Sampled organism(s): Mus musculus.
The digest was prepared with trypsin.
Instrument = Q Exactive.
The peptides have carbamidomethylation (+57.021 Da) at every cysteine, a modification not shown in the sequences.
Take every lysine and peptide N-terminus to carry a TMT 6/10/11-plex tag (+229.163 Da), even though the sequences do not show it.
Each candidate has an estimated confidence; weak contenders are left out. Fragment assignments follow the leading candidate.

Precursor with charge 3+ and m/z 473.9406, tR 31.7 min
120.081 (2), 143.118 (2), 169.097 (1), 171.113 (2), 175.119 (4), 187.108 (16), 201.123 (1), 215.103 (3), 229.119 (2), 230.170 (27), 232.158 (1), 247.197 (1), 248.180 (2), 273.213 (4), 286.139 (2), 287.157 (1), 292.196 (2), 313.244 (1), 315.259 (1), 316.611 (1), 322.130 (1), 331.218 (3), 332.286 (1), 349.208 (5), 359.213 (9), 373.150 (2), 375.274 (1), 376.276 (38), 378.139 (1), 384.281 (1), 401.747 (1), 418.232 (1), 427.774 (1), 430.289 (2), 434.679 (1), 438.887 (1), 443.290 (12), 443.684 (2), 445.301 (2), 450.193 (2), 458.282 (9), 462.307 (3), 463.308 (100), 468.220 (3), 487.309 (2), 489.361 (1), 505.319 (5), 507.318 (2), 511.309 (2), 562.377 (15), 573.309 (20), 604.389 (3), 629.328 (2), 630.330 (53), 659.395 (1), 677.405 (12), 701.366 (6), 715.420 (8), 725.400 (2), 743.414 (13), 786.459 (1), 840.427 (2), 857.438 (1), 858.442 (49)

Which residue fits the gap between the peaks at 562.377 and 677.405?
Spacing 115.028 -> aspartate (D), residue mass 115.027.

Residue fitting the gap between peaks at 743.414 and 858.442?
The observed gap, 115.028, agrees with the residue mass of aspartate (D), 115.027.

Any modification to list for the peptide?
Nope.

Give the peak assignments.
- 463.308: y2
- 630.330: b4
- 858.442: b6
- 376.276: y1
- 230.170: whole tag
- 573.309: b3
- 187.108: int. VS
- 562.377: y3
- 743.414: b5
- 677.405: y4
- 359.213: b1
- 458.282: b2
- 715.420: a5
- 215.103: int. VD
- 331.218: a1
- 445.301: y2-H2O
- 430.289: a2
- 229.119: int. LD
- 286.139: int. DGL
- 171.113: int. GL
- 143.118: int. GL-CO
- 725.400: b5-H2O
- 840.427: b6-H2O
- 659.395: y4-H2O
- 169.097: int. VS-H2O
- 232.158: y2²⁺
- 201.123: int. LD-CO

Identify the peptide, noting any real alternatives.
EVDGLDVSK (99%)